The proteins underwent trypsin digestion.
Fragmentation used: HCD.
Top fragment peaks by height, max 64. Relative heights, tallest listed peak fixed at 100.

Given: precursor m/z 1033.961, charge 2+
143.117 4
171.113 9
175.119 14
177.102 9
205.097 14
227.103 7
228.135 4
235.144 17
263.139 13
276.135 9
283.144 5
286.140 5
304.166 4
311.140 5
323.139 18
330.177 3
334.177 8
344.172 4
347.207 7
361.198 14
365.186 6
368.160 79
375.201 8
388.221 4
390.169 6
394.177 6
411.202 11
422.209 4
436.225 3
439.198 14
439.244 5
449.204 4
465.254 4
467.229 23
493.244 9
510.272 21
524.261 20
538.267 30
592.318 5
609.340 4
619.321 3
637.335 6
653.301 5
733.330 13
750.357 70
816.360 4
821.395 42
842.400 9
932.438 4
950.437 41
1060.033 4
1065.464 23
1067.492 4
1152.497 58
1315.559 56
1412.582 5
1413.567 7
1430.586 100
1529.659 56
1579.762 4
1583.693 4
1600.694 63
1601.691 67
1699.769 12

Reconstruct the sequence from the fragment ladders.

A precursor at m/z 1033.961 with charge 2+ means a neutral mass of 2065.907 Da.

The y ions, taken from the C-terminus, build up from water plus a proton (19.018):
y1 175.119: +156.101 = R
y2 361.198: +186.079 = W
y3 524.261: +163.063 = Y
y4 653.301: +129.040 = E
y5 750.357: +97.056 = P
y6 821.395: +71.038 = A
y7 950.437: +129.042 = E
y8 1065.464: +115.027 = D
y9 1152.497: +87.033 = S
y10 1315.559: +163.062 = Y
y11 1430.586: +115.027 = D
y12 1529.659: +99.073 = V
y13 1600.694: +71.035 = A
y14 1699.769: +99.075 = V
From the last y ion to the whole peptide (MH+): 367.15 = a stretch of undetermined residues

Here is the b series, read from the N-terminus and starting from a proton (1.007):
b2 205.097: +204.090 = perhaps F + G (order unknown)
b3 368.160: +163.063 = Y
b4 467.229: +99.069 = V
b5 538.267: +71.038 = A
b6 637.335: +99.068 = V

Partial sequence: <204.090>YVAVDYSDEAPEYWR.

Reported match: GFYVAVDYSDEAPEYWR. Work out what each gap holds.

GF accounts for the 204.090 gap (calc. 204.090).
The peptide's calculated mass is 2065.906 Da.

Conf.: 99%
Fragment matches: internal-VA-CO = 143.117, internal-VA = 171.113, y1 = 175.119, a2 = 177.102, b2 = 205.097, internal-PE = 227.103, internal-YV-CO = 235.144, internal-YV = 263.139, internal-FY-CO = 283.144, internal-AVD = 286.140, internal-FY = 311.140, internal-YVA = 334.177, y2-NH3 = 344.172, y2 = 361.198, b3 = 368.160, internal-PEY = 390.169, internal-AVDY = 449.204, b4 = 467.229, a5 = 510.272, y3 = 524.261, b5 = 538.267, a6 = 609.340, b6-H2O = 619.321, b6 = 637.335, y4 = 653.301, y5-NH3 = 733.330, y5 = 750.357, y6 = 821.395, y7 = 950.437, y8 = 1065.464, y9 = 1152.497, y10 = 1315.559, y11-H2O = 1412.582, y11-NH3 = 1413.567, y11 = 1430.586, y12 = 1529.659, y13 = 1600.694, y13 isotope = 1601.691, y14 = 1699.769